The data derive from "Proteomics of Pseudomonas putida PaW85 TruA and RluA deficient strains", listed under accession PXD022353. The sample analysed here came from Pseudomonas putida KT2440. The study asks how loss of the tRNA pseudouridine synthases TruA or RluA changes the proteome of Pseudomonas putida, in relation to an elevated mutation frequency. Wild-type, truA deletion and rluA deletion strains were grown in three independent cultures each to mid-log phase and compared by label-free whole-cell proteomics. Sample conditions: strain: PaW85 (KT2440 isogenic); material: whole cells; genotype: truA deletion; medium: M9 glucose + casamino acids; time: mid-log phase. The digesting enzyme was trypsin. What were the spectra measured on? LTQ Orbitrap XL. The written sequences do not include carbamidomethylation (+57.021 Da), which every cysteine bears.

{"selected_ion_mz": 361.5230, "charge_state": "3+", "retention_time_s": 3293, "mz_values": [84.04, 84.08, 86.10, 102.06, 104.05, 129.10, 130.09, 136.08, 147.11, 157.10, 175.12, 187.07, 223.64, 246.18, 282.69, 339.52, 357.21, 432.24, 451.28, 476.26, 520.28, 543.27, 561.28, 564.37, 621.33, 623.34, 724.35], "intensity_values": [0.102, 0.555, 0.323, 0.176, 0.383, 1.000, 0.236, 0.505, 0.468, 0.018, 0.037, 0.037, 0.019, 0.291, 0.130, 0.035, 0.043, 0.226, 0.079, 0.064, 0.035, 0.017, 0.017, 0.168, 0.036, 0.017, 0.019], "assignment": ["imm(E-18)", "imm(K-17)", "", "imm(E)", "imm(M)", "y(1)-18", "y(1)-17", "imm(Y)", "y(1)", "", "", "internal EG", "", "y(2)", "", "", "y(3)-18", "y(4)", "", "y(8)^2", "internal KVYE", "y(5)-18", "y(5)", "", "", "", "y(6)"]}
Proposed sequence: MKVYEGEVK
P(correct): 0.99
Calculated mass: 1081.5478 Da | Bond coverage: 6 of 8 | From protein: Protein translocase subunit SecD (secD, Q88PL5) | Species: Pseudomonas putida | Neutral mass: 1081.547 Da